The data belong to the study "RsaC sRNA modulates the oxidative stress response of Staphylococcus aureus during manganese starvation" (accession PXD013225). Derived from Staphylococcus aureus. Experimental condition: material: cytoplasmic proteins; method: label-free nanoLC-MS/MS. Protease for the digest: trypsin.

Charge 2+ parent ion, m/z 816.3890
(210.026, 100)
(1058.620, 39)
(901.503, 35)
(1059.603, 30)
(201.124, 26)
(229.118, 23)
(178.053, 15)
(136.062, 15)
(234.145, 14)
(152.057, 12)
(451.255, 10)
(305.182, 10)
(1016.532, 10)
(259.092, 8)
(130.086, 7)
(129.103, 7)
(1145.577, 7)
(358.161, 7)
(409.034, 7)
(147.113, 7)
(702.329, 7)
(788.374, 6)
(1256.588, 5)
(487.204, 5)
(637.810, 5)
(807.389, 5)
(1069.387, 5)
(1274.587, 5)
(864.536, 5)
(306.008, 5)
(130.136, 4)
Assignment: DLEEEDPKEIEASK (prob. 99%)
PTMs: none | Molecular formula: C68H110N16O30 | Monoisotopic mass: 1630.7574 Da | Precursor error: +3.7 ppm | Cleavages seen: 8 of 13 | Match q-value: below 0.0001 | Organism: Staphylococcus aureus | Stretches of unproven order: D1-L2, P7-E11
What each peak is: y1 = 147.113, y2 = 234.145, y3 = 305.182, y8 = 901.503, y8^2+ = 451.255, y9 = 1016.532, y10 = 1145.577, y11^2+ = 637.810, y12^2+ = 702.329, b2 = 229.118, b3 = 358.161, b4 = 487.204, y1-18 = 129.103, y1-17 = 130.086, y11-18 = 1256.588, a2 = 201.124, parent-18^2+ = 807.389, internal EE = 259.092